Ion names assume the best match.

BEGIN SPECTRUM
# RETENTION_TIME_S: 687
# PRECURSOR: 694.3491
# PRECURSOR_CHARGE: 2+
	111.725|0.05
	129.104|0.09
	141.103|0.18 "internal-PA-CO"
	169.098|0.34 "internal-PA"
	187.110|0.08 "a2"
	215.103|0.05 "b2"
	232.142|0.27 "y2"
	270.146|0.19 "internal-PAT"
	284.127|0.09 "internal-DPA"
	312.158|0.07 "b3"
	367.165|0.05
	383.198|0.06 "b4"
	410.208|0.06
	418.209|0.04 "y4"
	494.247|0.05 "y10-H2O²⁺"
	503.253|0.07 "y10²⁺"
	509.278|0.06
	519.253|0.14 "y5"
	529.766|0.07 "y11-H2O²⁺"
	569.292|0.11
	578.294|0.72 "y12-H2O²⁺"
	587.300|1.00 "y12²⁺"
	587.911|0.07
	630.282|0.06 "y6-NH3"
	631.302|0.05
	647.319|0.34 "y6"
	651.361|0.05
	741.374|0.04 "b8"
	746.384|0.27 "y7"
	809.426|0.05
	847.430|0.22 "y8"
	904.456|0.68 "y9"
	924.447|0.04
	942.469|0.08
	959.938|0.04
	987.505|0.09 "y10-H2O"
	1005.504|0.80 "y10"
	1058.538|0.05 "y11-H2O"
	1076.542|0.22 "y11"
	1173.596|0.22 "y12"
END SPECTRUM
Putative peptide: VDPATGTVQTADGR
Confidence: 99%
Also possible: n/a
PTMs: none | Error: +7.0 ppm | Cleavages seen: 10 of 13 | From protein: Geranylgeranyl reductase (C3Y92_01515, A0A4P6HLP4) | Residues whose order the peaks leave open: V1-D2, A11-D12, G13-R14

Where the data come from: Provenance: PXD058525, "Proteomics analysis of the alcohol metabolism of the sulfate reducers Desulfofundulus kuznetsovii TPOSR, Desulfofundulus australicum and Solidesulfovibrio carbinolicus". Experimental condition: material: cells; genotype: wild type; treatment: electron donor: ethanol; dose: 20 mM; medium: sulfate basal medium with cobalt and vitamin B12; time: mid-exponential phase. Protease: trypsin. Mass spectrometer: Orbitrap Exploris 480. Fragmentation method: HCD.